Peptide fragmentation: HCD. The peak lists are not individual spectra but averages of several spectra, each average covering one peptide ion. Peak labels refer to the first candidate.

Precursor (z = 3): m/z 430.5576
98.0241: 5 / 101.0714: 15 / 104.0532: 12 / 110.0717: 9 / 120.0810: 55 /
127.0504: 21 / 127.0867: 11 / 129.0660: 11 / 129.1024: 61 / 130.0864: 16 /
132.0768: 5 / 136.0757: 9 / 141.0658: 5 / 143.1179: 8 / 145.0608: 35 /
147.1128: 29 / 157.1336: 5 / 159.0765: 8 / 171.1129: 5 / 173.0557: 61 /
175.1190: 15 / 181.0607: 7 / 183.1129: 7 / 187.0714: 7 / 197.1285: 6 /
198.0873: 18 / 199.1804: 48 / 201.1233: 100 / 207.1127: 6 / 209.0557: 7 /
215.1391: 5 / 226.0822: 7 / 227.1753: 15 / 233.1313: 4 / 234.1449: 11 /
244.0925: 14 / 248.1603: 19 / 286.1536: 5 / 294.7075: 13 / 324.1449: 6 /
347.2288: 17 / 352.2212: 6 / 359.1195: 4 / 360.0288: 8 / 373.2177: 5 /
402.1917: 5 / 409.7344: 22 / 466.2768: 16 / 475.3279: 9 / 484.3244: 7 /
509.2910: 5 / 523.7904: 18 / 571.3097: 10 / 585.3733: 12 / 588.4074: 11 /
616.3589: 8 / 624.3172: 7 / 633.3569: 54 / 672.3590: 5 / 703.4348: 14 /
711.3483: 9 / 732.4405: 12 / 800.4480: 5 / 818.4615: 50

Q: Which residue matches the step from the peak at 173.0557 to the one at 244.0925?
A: gap=71.0368; residue=alanine (A); residue mass=71.0371

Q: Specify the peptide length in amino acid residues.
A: 12 amino acid residues.

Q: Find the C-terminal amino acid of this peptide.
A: The residue is lysine (K).

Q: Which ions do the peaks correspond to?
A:
m/z 173.0557: b2
m/z 129.1024: y1-18
m/z 818.4615: y7
m/z 145.0608: a2
m/z 147.1128: y1
m/z 409.7344: y7^2
m/z 248.1603: y2
m/z 523.7904: y9^2
m/z 347.2288: y3
m/z 466.2768: y8^2
m/z 130.0864: y1-17
m/z 244.0925: b3
m/z 703.4348: y6
m/z 294.7075: y5^2
m/z 588.4074: y5
m/z 475.3279: y4
m/z 226.0822: b3-18
m/z 352.2212: y6^2
m/z 800.4480: y7-18
m/z 359.1195: b4

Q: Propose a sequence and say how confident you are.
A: DGADIDDLKVTK
Assignment confidence: 99%